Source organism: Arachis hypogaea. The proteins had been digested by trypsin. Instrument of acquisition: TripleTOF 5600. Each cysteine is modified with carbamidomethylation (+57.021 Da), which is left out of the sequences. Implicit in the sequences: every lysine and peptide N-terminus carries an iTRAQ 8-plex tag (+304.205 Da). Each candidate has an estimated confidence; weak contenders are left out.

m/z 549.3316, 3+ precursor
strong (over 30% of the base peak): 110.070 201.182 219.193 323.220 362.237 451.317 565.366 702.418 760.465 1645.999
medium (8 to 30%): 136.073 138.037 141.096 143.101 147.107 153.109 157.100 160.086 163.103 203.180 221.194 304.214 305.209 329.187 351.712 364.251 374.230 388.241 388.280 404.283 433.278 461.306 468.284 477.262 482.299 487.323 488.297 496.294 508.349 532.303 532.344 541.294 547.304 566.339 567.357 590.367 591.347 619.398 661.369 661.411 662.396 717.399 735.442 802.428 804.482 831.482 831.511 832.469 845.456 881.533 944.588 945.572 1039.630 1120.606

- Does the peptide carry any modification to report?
  No, nothing to report.

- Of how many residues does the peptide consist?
  It has 11 residues.

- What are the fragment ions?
  110.070 immonium H, 351.712 y4(2+), 362.237 b1, 451.317 y1, 461.306 b2, 508.349 y2, 565.366 y3, 661.369 b4, 702.418 y4, 760.465 b5, 831.482 b6, 944.588 b7, 1039.630 y8-NH3, 1645.999 parent

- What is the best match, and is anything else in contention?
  {"GVEAVAIHGGK": "98%"}

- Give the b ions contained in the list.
  b1, b2, b4, b5, b6 and b7.

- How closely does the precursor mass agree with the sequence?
  Calculation gives m/z 549.3330, hence an error of -2.6 ppm.